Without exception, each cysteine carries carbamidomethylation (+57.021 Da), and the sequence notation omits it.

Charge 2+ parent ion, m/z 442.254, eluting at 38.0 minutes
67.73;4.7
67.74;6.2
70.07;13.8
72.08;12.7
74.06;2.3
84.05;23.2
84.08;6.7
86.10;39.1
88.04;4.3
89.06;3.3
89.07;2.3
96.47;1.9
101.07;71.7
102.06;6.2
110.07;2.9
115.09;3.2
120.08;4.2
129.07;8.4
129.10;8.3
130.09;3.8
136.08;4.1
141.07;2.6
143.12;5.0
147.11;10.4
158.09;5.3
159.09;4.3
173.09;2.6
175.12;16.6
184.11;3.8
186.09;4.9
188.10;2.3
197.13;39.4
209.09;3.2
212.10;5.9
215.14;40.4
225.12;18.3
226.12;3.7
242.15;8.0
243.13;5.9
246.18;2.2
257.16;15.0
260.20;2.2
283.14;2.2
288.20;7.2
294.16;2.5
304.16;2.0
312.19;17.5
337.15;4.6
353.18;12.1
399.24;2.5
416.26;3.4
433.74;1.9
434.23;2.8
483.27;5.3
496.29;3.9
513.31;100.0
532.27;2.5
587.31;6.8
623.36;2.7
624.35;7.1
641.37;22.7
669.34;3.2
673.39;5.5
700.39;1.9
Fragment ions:
y1	175.12
y2	288.20
y3	416.26
y4	513.31
y4^2+	257.16
y5	641.37
b2	243.13
y1-17	158.09
y3-17	399.24
y4-17	496.29
y5-17	624.35
b2-18	225.12
b3-18	353.18
a1	102.06
a2	215.14
precursor-17^2+	433.74
internal QP	226.12
internal IQ	242.15
immonium P	70.07
immonium E-18	84.05
immonium L/I	86.10
immonium Q	101.07
ID: EIQPQLR (0.99)
PTMs: none
Elemental formula: C38H66N12O12
Calculated monoisotopic mass: 882.4923 Da
Explained intensity: 65%
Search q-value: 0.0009
Stretches of unproven order: E1-I2

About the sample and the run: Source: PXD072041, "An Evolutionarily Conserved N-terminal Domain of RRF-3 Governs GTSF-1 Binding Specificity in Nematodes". Species listed for the study: Caenorhabditis briggsae and Pristionchus pacificus. Sample conditions: material: whole animals (gravid adults); genotype: wild type; treatment: IgG control (rabbit IgG); time: adult; extract: immunoprecipitation. Digestion: trypsin. Fragmentation: HCD; instrument: Q Exactive Plus.